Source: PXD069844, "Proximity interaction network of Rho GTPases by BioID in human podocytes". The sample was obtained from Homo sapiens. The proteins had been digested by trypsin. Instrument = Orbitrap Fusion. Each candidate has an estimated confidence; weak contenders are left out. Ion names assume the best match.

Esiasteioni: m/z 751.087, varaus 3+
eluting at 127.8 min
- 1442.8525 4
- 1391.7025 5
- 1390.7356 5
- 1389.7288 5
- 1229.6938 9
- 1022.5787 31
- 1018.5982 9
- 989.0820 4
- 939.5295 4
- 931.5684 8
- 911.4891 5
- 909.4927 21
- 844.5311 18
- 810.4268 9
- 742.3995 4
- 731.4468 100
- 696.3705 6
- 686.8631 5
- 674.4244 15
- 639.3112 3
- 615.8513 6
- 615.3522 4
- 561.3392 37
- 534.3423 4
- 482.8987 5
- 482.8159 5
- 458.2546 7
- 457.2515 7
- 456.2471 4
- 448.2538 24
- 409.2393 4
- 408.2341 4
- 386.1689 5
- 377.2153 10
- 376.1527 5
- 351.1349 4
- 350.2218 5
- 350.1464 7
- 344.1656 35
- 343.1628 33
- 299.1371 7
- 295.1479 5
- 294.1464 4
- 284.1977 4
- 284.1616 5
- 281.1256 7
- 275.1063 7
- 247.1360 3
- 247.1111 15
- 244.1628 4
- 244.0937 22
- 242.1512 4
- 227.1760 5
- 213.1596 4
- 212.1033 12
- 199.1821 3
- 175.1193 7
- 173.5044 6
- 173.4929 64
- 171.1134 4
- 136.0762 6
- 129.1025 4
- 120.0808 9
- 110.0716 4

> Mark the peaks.
175.1193 (y1 +R); 377.2153 (y3 +TT); 448.2538 (y4 +A); 561.3392 (y5 +L); 674.4244 (y6 +I); 731.4468 (y7 +G); 844.5311 (y8 +I); 931.5684 (y9 +S); 1018.5982 (y10 +S); 1229.6938 (y12 +PN); 615.3522 (y12(2+)); 989.0820 (y19(2+)); 275.1063 (b2 +LC(cm)); 376.1527 (b3 +T); 810.4268 (b7); 909.4927 (b8 +V); 1022.5787 (b9 +L); 1389.7288 (b13-18); 247.1111 (a2); 171.1134 (int. IG); 199.1821 (int. IL-28); 212.1033 (int. PN); 213.1596 (int. VL); 227.1760 (int. IL); 281.1256 (int. PNS-18); 284.1977 (int. IGI); 299.1371 (int. PNS); 350.2218 (int. LHV); 386.1689 (int. PNSS); 110.0716 (immonium H); 1390.7356 (b13-18 M+1)

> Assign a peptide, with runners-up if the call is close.
LC(cm)TLALHVLPNSSIGILATTR
Probability: 0.99

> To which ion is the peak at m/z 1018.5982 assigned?
At m/z 1018.5982: y10, corresponding to the last 10 residues (SSIGILATTR), charge 1+.